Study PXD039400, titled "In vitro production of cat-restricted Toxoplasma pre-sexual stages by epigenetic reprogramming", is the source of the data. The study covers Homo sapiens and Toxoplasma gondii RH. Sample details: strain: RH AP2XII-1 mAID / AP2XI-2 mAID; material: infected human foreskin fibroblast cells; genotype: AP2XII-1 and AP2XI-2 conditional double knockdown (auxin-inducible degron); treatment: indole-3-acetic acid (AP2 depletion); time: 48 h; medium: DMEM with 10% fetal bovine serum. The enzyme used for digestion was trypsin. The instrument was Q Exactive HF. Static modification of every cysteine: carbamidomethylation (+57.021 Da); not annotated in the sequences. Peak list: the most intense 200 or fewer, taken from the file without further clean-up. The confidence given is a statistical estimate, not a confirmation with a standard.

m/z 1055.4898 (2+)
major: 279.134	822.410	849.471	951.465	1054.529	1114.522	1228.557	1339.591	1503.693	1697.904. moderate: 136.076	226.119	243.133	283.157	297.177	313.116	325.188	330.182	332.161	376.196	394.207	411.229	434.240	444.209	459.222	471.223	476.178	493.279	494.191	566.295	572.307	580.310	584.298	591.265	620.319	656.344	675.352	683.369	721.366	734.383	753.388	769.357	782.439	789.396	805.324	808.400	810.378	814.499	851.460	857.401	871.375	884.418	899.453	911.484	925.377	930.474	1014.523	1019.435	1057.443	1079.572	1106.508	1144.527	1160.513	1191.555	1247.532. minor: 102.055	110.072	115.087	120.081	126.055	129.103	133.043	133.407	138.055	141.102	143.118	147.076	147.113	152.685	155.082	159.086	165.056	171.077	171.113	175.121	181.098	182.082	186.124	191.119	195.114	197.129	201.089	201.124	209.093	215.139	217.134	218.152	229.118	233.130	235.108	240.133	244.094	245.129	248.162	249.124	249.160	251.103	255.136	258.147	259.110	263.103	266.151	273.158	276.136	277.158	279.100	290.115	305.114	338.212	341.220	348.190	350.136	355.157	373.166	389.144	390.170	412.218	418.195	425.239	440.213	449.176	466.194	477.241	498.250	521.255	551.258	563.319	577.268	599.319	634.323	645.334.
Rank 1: DAYSGIFQNYETTWWTK, 99%
Modified residues: none
Elemental formula: C99H132N22O30
Precursor mass error: +8.1 ppm
Explained intensity: 29%
Cleavages seen: 12 of 16
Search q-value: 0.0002
Taxon: Toxoplasma gondii
Observed mass: 2108.965 Da
Order taken from the database: D1-Y3, S4-G5, F7-Q8
Fragment ions:
147.11,y1
248.16,y2
434.24,y3
620.32,y4
721.37,y5
822.41,y6
951.47,y7
1114.52,y8
1228.56,y9
1503.69,y11
350.14,b3
494.19,b5
129.10,y1-18
1339.59,y10-17
476.18,b5-18
466.19,a5
240.13,int. SGI-18
258.15,int. SGI
102.06,immonium E
120.08,immonium F
136.08,immonium Y